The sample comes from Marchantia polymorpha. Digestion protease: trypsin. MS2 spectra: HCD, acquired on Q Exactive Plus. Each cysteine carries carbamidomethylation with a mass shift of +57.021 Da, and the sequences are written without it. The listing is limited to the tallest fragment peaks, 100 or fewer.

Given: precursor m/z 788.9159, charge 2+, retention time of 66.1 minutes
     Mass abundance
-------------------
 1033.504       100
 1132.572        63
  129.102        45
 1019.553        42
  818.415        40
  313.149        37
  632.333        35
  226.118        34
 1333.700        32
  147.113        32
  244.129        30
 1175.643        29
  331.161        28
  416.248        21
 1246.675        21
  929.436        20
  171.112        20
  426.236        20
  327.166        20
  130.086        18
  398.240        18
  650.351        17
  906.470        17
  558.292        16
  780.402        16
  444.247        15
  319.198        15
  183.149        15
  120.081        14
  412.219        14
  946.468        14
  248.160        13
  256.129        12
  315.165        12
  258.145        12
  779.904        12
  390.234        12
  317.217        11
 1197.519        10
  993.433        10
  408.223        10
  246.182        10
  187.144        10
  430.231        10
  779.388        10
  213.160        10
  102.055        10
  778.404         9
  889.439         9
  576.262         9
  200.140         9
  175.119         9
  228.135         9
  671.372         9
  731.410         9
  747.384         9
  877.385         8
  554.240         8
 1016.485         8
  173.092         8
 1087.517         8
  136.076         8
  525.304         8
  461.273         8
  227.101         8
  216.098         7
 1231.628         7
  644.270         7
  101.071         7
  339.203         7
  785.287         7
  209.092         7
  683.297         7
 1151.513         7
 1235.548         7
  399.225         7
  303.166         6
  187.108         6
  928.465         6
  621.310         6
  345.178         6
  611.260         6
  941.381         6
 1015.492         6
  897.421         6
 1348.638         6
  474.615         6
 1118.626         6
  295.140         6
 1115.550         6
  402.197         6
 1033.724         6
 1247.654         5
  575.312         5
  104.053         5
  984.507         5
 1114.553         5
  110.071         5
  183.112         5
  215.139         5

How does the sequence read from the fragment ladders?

At charge 2+, a precursor m/z of 788.9159 gives a neutral mass of 1575.817 Da.

y ladder (C-terminus first), start = water + proton (19.018):
y1 147.113: +128.095 = K
y2 246.182: +99.069 = V
y3 317.217: +71.035 = A
y(n) 650.351: +333.134 = a gap consistent with F + W, or M(+15.99) + W
y(n) 778.404: +128.053 = Q
y(n) 906.470: +128.066 = Q
y(n) 1019.553: +113.083 = L/I
y(n) 1118.626: +99.073 = V
y(n) 1175.643: +57.017 = G
y(n) 1246.675: +71.032 = A
y(n) 1333.700: +87.025 = S
Gap between the last y ion and the whole peptide (MH+): 243.12 = a gap consistent with D + K, or R + S

b ions, from the N-terminus, starting at a proton (1.007):
b2 244.129: +243.122 = a gap consistent with D + K, or R + S
b3 331.161: +87.032 = S
b4 402.197: +71.036 = A
b(n) 558.292: +156.095 = a gap consistent with R, or G + V
b(n) 671.372: +113.080 = L/I
b(n) 984.507: +313.135 = a gap that this step does not resolve

Joining the ladders at b 984.507 and y 650.351: 57.03 = G
Joining the ladders at b 984.507 and y 317.217: 276.11 = a gap consistent with E + F

Together the steps give [gap 243.122]SAGVLQQG[gap 276.11]AVK, with each open stretch written as its mass. Mass does not tell L from I, so L stands for either.

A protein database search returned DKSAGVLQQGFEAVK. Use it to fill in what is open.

DK weighs 243.122, for the gap of 243.122.
FE weighs 276.111, for the gap of 276.11.
The whole peptide comes to 1575.826 Da, against 1575.817 measured.

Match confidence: 90%
Fragment ions: 129.102 is y1-H2O, 1019.553 is y9, 313.149 is b3-H2O, 632.333 is y6-H2O, 226.118 is b2-H2O, 1333.700 is y13, 147.113 is y1, 244.129 is b2, 1175.643 is y11, 331.161 is b3, 1246.675 is y12, 130.086 is y1-NH3, 398.240 is internal GVLQ, 650.351 is y6, 906.470 is y8, 558.292 is b6, 780.402 is p-NH3^2, 120.081 is imm F, 315.165 is internal SAGV, 779.904 is p-H2O^2, 317.217 is y3, 246.182 is y2, 102.055 is imm E, 778.404 is y7, 889.439 is y8-NH3, 228.135 is internal AGV, 671.372 is b7, 731.410 is y14^2, 227.101 is b2-NH3, 216.098 is internal SAG, 101.071 is imm Q, 303.166 is a3, 1118.626 is y10, 402.197 is b4, 575.312 is y5-H2O, 984.507 is b10, 1114.553 is b11-NH3
Probable co-eluting peptide: IGSSVVSQWGNAAATK [z=2] - 171.112 is b2, 248.160 is y2, 258.145 is b3, 319.198 is y3, 345.178 is b4, 390.234 is y4, 444.247 is b5, 461.273 is y5, 818.415 is y8, 946.468 is y9, 1033.504 is y10, 1115.550 is b11, 1132.572 is y11